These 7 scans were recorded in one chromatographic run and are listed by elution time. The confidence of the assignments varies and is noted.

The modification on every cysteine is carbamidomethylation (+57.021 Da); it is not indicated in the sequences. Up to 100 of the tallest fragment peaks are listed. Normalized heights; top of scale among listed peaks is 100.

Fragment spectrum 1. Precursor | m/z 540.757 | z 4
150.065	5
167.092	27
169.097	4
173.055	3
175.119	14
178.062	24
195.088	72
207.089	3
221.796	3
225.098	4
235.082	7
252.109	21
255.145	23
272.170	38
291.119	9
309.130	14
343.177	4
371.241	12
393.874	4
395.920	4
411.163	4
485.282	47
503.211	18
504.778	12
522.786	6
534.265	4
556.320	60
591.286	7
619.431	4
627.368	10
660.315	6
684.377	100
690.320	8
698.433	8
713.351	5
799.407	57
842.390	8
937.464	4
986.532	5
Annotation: 175.119 -> y1, 272.170 -> y2, 371.241 -> y3, 485.282 -> y4, 556.320 -> y5, 684.377 -> y7, 799.407 -> y8, 591.286 -> y12(2+), 195.088 -> b2, 309.130 -> b3, 503.211 -> b5, 252.109 -> b5(2+), 713.351 -> b7, 842.390 -> b8, 255.145 -> y2-NH3, 291.119 -> b3-H2O, 167.092 -> a2, 173.055 -> int N[Deamidated]G, 207.089 -> int HS-H2O, 225.098 -> int HS, 411.163 -> int TGHN[Deamidated]
Ranked matches: {"GHNHGPLEHSTGHN[Deamidated]GAANVPR": "90%"}

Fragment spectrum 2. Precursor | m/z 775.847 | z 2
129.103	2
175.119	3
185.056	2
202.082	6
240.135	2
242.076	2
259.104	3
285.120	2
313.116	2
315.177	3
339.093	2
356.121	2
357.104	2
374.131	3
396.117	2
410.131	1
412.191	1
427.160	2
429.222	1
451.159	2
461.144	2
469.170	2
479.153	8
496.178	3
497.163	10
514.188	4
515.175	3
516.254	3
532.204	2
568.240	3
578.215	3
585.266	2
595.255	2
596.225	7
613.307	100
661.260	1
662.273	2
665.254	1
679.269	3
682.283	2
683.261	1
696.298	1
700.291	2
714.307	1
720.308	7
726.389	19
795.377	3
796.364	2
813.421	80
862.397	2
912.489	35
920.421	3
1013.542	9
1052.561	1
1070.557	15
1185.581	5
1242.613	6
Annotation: 175.119 -> y1, 720.308 -> y6, 920.421 -> y8, 202.082 -> b2, 259.104 -> b3, 374.131 -> b4, 532.204 -> b6, 185.056 -> b2-NH3, 242.076 -> b3-NH3, 356.121 -> b4-H2O, 357.104 -> b4-NH3, 514.188 -> b6-H2O, 515.175 -> b6-NH3, 700.291 -> b8-H2O
Ranked matches: {"SNGDGTVSLP[Oxidation]SNCAR": "35%"}

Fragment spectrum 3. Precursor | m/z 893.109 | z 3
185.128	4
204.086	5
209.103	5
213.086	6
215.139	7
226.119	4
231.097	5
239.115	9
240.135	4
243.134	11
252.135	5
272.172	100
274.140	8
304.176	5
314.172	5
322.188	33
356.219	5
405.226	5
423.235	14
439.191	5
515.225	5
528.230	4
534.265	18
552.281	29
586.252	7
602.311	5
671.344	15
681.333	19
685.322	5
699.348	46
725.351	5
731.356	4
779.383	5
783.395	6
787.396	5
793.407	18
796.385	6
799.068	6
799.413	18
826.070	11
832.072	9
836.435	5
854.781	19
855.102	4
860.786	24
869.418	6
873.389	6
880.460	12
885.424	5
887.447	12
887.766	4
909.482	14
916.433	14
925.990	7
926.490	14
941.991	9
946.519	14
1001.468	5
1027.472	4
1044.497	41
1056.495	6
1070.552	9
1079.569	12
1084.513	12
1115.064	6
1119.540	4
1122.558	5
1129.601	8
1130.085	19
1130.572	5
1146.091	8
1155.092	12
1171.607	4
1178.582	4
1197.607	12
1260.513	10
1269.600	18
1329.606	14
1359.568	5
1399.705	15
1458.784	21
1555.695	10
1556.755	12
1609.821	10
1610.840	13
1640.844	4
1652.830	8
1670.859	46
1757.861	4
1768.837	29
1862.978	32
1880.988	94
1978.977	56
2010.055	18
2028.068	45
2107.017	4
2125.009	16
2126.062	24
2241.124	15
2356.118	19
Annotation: 272.172 -> y2, 1044.497 -> y9, 1269.600 -> y11, 1556.755 -> y14, 1768.837 -> y16, 1978.977 -> y18, 2126.062 -> y19, 2356.118 -> y21, 1178.582 -> y21(2+), 185.128 -> b2, 322.188 -> b3, 423.235 -> b4, 552.281 -> b5, 699.348 -> b6, 909.482 -> b8, 946.519 -> y9-H3PO4, 1027.472 -> y9-NH3, 1458.784 -> y14-H3PO4, 1670.859 -> y16-H3PO4, 2028.068 -> y19-H3PO4, 1119.540 -> y20-NH3(2+), 304.176 -> b3-H2O, 405.226 -> b4-H2O, 534.265 -> b5-H2O, 681.333 -> b6-H2O, 209.103 -> int AH, 213.086 -> int PD, 226.119 -> int PQ, 231.097 -> int TE, 239.115 -> int HT, 439.191 -> int AHTE, 515.225 -> int HTEF
Ranked matches: {"IAHTEFPIPDISSPQPPARPSS[Phospho]PR": "90%", "IAHTEFPIPDISSPQPPARPS[Phospho]SPR": "5%"}
Same sequence; the site is what is uncertain.

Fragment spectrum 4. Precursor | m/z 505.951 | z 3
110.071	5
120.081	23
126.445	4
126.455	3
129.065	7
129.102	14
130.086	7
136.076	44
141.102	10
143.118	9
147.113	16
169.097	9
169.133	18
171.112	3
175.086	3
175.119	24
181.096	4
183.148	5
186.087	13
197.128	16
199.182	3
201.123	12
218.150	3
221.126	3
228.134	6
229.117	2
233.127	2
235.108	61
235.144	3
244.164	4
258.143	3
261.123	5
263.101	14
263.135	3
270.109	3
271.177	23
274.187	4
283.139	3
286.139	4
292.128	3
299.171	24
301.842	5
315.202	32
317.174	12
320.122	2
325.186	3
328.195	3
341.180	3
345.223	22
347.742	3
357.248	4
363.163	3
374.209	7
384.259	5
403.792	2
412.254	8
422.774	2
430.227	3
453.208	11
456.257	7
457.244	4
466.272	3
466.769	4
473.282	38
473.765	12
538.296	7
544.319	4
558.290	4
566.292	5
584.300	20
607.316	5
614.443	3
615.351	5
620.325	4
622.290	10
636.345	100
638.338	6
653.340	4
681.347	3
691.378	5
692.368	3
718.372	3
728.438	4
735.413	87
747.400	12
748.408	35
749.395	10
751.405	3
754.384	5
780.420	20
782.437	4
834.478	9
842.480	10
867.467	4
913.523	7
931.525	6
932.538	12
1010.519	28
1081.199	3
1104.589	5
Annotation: 175.119 -> y1, 274.187 -> y2, 345.223 -> y3, 473.282 -> y4, 636.345 -> y5, 735.413 -> y6, 834.478 -> y7, 931.525 -> y8, 466.272 -> y8(2+), 129.065 -> b2, 186.087 -> b3, 299.171 -> b4, 412.254 -> b5, 584.300 -> b7, 681.347 -> b8, 780.420 -> b9, 328.195 -> y3-NH3, 456.257 -> y4-NH3, 566.292 -> b7-H2O, 271.177 -> a4, 384.259 -> a5, 143.118 -> int GL-CO, 169.133 -> int PV-CO, 171.112 -> int GL, 197.128 -> int PV, 228.134 -> int GGL, 270.109 -> int GDP, 286.139 -> int IGD, 292.128 -> int YQ, 363.163 -> int YQA, 136.076 -> imm(Y), 466.769 -> y8(2+) iso1
Ranked matches: {"AGGLIGDPVVYQAVR via the M+1 peak": "99%"}

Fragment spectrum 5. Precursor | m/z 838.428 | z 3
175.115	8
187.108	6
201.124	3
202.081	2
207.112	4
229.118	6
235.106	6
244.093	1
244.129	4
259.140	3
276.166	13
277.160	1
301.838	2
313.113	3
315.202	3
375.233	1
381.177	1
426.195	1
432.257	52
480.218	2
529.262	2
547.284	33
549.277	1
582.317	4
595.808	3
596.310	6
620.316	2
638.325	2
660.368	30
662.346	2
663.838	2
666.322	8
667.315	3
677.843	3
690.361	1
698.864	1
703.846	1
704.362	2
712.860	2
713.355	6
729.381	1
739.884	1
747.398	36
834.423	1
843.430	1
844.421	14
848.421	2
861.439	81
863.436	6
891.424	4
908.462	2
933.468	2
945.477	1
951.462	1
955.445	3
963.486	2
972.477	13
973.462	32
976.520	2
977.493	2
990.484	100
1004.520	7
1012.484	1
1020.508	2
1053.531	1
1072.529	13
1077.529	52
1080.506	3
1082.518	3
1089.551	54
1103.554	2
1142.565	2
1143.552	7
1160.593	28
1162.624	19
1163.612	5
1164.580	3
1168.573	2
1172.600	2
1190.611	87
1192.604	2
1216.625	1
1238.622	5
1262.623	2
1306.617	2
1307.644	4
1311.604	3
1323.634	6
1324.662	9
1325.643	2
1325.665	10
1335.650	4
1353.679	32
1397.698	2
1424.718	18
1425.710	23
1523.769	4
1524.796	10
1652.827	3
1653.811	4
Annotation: 276.166 -> y2, 375.233 -> y3, 432.257 -> y4, 547.284 -> y5, 660.368 -> y6, 747.398 -> y7, 861.439 -> y8, 990.484 -> y9, 1089.551 -> y10, 1160.593 -> y11, 187.108 -> b2, 244.129 -> b3, 529.262 -> b6, 666.322 -> b7, 963.486 -> b10, 1020.508 -> b11, 1077.529 -> b12, 1190.611 -> b13, 595.808 -> b13(2+), 1353.679 -> b14, 1424.718 -> b15, 712.860 -> b15(2+), 1523.769 -> b16, 1652.827 -> b17, 259.140 -> y2-NH3, 729.381 -> y7-H2O, 843.430 -> y8-H2O, 972.477 -> y9-H2O, 973.462 -> y9-NH3, 1072.529 -> y10-NH3, 1142.565 -> y11-H2O, 1143.552 -> y11-NH3, 1306.617 -> y12-NH3, 844.421 -> b9-H2O, 945.477 -> b10-H2O, 1172.600 -> b13-H2O, 638.325 -> a7, 1162.624 -> a13, 201.124 -> int VT, 202.081 -> int NS, 207.112 -> int YA-CO, 229.118 -> int VE, 235.106 -> int YA, 244.093 -> int EN, 1425.710 -> b15 iso1
Ranked matches: {"SVGVGEHPVTGGIYAVENSIDGVTR": "99%"}
Peptide ends: one end was not made by the enzyme

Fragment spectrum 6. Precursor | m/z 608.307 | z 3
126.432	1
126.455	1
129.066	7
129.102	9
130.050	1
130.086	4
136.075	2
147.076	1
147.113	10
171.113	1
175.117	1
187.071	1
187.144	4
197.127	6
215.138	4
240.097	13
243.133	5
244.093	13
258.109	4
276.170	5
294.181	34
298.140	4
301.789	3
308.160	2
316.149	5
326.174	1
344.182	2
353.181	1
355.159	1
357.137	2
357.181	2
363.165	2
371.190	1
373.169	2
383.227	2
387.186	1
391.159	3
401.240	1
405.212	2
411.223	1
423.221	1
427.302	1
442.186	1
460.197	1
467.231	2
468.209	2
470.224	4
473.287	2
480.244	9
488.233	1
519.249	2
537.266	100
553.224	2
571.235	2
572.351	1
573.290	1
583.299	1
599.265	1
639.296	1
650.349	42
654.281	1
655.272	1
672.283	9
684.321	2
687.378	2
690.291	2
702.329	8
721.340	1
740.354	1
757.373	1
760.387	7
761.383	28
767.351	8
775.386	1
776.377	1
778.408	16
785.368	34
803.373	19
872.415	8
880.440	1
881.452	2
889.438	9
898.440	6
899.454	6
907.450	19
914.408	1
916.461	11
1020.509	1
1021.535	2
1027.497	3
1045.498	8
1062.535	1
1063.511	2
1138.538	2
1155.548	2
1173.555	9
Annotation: 147.113 -> y1, 294.181 -> y2, 423.221 -> y3, 480.244 -> y4, 537.266 -> y5, 650.349 -> y6, 778.408 -> y7, 907.450 -> y8, 316.149 -> b3, 573.290 -> b6, 702.329 -> b7, 803.373 -> b8, 916.461 -> b9, 1045.498 -> b10, 1173.555 -> b11, 129.102 -> y1-H2O, 130.086 -> y1-NH3, 276.170 -> y2-H2O, 405.212 -> y3-H2O, 761.383 -> y7-NH3, 889.438 -> y8-H2O, 298.140 -> b3-H2O, 411.223 -> b4-H2O, 684.321 -> b7-H2O, 785.368 -> b8-H2O, 1027.497 -> b10-H2O, 1155.548 -> b11-H2O, 775.386 -> a8, 171.113 -> int IG, 187.071 -> int GE, 187.144 -> int TL-CO, 197.127 -> int TL-H2O, 215.138 -> int TL, 240.097 -> int EQ-H2O, 243.133 -> int LE, 244.093 -> int GGE, 258.109 -> int EQ, 344.182 -> int ETL, 353.181 -> int LEQ-H2O, 371.190 -> int LEQ, 373.169 -> int N[Deamidated]SIG, 387.186 -> int IGSE, 391.159 -> int GGEF
Ranked matches: {"IN[Deamidated]SIGSETLEQIGGEFK": "98%"}

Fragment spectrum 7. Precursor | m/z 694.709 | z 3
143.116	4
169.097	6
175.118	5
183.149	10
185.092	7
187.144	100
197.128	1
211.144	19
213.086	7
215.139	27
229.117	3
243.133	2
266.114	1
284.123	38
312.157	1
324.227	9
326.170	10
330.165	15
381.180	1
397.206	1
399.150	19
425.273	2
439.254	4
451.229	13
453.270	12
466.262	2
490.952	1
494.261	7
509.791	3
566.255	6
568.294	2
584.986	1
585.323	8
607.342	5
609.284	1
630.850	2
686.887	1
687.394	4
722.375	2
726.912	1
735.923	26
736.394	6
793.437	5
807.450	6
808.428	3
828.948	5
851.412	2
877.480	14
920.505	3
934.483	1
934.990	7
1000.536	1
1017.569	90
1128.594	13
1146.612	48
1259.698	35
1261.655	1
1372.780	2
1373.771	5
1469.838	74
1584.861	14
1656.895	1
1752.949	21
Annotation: 175.118 -> y1, 451.229 -> y3, 566.255 -> y4, 1017.569 -> y8, 1146.612 -> y9, 1259.698 -> y10, 1372.780 -> y11, 686.887 -> y11(2+), 1469.838 -> y12, 1584.861 -> y13, 1752.949 -> y15, 584.986 -> y15(3+), 934.483 -> y16(2+), 215.139 -> b2, 330.165 -> b3, 1000.536 -> y8-NH3, 1128.594 -> y9-H2O, 726.912 -> y12-NH3(2+), 197.128 -> b2-H2O, 312.157 -> b3-H2O, 187.144 -> a2, 169.097 -> int PA, 183.149 -> int PL-CO, 185.092 -> int DP-CO, 211.144 -> int PL, 213.086 -> int DP, 229.117 -> int LD, 243.133 -> int IE, 284.123 -> int DPA, 324.227 -> int PLI, 326.170 -> int LDP, 397.206 -> int LDPA, 399.150 -> int DPAD, 439.254 -> int DPLI, 453.270 -> int PLIE, 494.261 -> int PADPL, 607.342 -> int PADPLI
Ranked matches: {"TLDPADPLIEPLIKDFER": "99%"}
Peptide ends: one end was not made by the enzyme

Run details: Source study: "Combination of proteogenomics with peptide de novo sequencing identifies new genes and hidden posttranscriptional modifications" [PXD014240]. The biological material was derived from Sordaria macrospora. Conditions of this sample: strain: R19027 (wild type); genotype: wild type; genome: PRJNA391581; material: mycelium; time: 7 days; medium: BMM liquid medium; method: trypsin digestion, pH 8. Cleaved with trypsin.